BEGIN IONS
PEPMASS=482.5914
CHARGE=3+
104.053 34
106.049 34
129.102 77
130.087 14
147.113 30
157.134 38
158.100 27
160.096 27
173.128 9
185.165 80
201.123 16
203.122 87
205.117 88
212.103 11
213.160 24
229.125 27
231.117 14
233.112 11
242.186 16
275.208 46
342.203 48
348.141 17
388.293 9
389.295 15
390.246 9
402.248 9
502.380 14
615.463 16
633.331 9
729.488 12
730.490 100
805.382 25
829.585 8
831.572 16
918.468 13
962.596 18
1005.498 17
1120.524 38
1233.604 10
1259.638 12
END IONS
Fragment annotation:
y(1)-H2O	129.102
y(1)-NH3	130.087
y(1)	147.113
a(2)	185.165
b(2)	213.160
y(3)	390.246
y(5)	633.331
y(7)	805.382
y(8)	918.468
y(9)	1005.498
y(10)	1120.524
y(11)	1233.604
Plausible peptides:
- LVIN[+0.9840]SLGDQDSRK (99%)
Mods: deamidation on N4 | Elemental formula: C60H104N18O23 | Calculated mass: 1444.7522 Da | Share of listed intensity explained: 31% | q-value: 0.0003

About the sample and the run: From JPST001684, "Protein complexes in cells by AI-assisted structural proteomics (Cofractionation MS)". Sample from Bacillus subtilis subsp. subtilis str. 168. Conditions of this sample: strain: 168. The protease used was trypsin. Run on Q Exactive.